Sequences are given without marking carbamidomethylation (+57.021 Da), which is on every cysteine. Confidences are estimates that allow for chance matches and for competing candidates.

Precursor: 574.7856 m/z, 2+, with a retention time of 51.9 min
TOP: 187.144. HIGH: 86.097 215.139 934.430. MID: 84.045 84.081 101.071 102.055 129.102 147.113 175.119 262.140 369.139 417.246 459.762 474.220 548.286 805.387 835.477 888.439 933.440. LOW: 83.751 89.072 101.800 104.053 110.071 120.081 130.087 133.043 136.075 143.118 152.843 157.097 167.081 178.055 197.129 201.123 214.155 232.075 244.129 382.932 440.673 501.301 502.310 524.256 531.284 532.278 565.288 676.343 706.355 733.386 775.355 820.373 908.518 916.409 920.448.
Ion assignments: {"y1 +K": 147.113, "y4 +GNV": 417.246, "y5 +M": 548.286, "y6 +Q": 676.343, "y7 +E": 805.387, "y8 +E": 934.430, "y9++ +L": 524.256, "b2 +TL": 215.139, "y1-H2O": 129.102, "y1-NH3": 130.087, "b2-H2O": 197.129, "a2": 187.144, "E-H2O immonium": 84.045, "K-NH3 immonium": 84.081, "L/I immonium": 86.097, "Q immonium": 101.071, "E immonium": 102.055, "M immonium": 104.053}
Matches:
#1 TLEEQMGNVK: near certain, 99%
PTMs: none | Calculated monoisotopic mass: 1147.5543 Da | Precursor error: +2.0 ppm | Explained intensity: 71% | Observed mass: 1147.557 Da

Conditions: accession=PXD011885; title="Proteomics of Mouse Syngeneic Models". Organism of origin: Mus musculus. Ten commonly used mouse syngeneic tumor models were characterised by proteomics, alongside genomics and transcriptomics, to compare them with human tumors for immuno-oncology model selection. Cells grown in vitro and tumors grown in immunocompetent strain-matched mice were split into membrane-enriched and soluble fractions. These runs are membrane fractions, one per model. Conditions of this sample: strain: MC38; tumor type: colorectal cancer; extract: membrane-enriched fraction. The enzyme used for digestion was trypsin. The measurements used Q Exactive as the mass spectrometer and HCD for fragmentation.